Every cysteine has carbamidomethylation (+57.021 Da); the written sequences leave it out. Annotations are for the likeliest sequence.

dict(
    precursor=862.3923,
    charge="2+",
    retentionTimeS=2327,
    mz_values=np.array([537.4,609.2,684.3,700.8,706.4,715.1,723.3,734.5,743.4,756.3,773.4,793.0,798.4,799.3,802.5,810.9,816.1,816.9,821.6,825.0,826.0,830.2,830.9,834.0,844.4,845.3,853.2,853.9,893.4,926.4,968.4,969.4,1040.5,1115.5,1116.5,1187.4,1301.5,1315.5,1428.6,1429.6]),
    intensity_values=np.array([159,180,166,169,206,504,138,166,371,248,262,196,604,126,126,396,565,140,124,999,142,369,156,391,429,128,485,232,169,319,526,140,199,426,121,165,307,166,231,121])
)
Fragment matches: 537.4 (y5+); 684.3 (y6+ +M(+15.99)); 798.4 (y7+ +N); 968.4 (y9+ +GL); 1115.5 (y10+ +F); 1301.5 (y12+ +GE); 609.2 (b5+); 756.3 (b6+ +F); 926.4 (b8+ +GL); 1040.5 (b9+ +N); 1187.4 (b10+ +M(+15.99)); 1315.5 (b11+ +K); 1428.6 (b12+ +L); 743.4 (b13++ +G); 825.0 (b14++ +Y); 893.4 (y8-H2O+); 715.1 (b12++ or y13++); 853.2 (p-H2O++); 799.3 (y7+ isotope); 969.4 (y9+ isotope); 1116.5 (y10+ isotope)
Best match: MYQGEFGLNM(+15.99)KLGYG
Reliability: 0.99
Next best: nothing close
Modified residues: oxidation on M10 | Elemental formula: C77H114N18O23S2 | Theoretical neutral mass: 1722.7746 Da | Share of listed intensity explained: 60% | Bonds covered: 10 of 14 | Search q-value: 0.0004 | Cleavage: one end was not made by the enzyme

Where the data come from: Sample details: run type: standard; material: synthetic tryptic peptide pool. The spectra come from Orbitrap Fusion ETD, and fragmentation was by CID. Fragment tolerance: 0.5 m/z. Origin: chemical peptide synthesis.